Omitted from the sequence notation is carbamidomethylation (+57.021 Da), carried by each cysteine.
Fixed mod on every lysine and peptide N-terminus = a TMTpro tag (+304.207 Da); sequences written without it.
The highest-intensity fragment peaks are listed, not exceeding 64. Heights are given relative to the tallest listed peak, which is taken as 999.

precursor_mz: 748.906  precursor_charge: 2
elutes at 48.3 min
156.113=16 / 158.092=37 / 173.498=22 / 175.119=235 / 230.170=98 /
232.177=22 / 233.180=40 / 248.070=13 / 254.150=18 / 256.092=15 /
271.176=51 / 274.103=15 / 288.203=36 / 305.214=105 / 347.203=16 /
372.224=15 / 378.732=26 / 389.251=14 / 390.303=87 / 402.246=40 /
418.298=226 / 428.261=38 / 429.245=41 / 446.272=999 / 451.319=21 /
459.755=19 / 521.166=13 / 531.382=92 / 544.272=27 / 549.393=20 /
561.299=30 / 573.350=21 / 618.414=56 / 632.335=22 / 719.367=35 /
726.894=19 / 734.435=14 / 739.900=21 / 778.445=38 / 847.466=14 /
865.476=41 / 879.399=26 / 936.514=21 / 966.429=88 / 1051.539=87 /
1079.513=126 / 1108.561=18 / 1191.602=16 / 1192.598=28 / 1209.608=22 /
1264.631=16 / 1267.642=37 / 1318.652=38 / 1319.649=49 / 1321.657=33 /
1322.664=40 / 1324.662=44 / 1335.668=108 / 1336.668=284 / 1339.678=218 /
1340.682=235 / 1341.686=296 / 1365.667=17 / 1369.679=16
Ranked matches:
1. LLSCSADGTLR: weak, 60%
2. LLSCSADGTIR: weak, 40%
Measured neutral mass: 1495.797 Da
Peak identities (best match): y1-NH3 158.092; y1 175.119; int SC 248.070; int SAD-H2O 256.092; y2-NH3 271.176; int SAD 274.103; y2 288.203; tag ion 305.214; y3-NH3 372.224; y3 389.251; a1 390.303; b1 418.298; y4-H2O 428.261; y4-NH3 429.245; y4 446.272; b2 531.382; y5-NH3 544.272; y5 561.299; b3 618.414; y6 632.335; y7 719.367; precursor-H2O 2+ 739.900; b4 778.445; b5-H2O 847.466; b5 865.476; y8 879.399; b6 936.514; y9 966.429; b7 1051.539; y10 1079.513; b8 1108.561; b9-H2O 1191.602; b9 1209.608

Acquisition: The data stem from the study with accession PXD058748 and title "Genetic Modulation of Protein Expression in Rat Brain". Sample from Rattus norvegicus. Sample conditions: material: whole brain. Digestion protease: trypsin. Acquisition details: instrument Orbitrap Fusion, fragmentation HCD.